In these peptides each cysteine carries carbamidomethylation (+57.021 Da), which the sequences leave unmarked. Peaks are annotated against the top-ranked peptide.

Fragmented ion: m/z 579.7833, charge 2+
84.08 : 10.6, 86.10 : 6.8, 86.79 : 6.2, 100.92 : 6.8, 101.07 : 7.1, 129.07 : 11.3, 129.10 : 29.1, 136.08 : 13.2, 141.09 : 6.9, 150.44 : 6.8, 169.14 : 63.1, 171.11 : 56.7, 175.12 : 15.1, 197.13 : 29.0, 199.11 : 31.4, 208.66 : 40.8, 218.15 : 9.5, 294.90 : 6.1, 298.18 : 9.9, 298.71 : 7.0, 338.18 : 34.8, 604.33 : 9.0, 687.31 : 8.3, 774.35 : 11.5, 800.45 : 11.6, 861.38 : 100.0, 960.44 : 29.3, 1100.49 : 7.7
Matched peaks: none made
Peptide call: unknown

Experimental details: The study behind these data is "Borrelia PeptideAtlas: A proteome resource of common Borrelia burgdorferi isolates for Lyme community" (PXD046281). In terms of species, the sample is from Borreliella burgdorferi. Sample conditions: strain: B31; time: stationary phase; method: Q Exactive.